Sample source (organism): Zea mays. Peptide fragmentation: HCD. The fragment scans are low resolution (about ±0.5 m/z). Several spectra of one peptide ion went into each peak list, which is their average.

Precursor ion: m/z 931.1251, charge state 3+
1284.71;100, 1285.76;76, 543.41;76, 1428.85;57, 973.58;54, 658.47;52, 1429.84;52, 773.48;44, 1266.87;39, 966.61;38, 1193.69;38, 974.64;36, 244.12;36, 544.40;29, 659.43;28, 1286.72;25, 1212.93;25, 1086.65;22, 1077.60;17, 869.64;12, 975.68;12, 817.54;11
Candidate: VPATM(ox)DTFFLSHGSPTLSIDDSIPAR
Confidence: fairly high
Other possibilities: nothing close
PTMs: oxidation on M5 | Intensity explained: 73%
Marked peaks: 543.41 y5 | 544.40 y5 isotope | 658.47 y6 | 659.43 y6 isotope | 773.48 y7 | 869.64 y8-NH3 | 973.58 y9 | 974.64 y9 isotope | 1086.65 y10 | 1284.71 y12 | 1285.76 y12 isotope | 1428.85 y14 | 1429.84 y14 isotope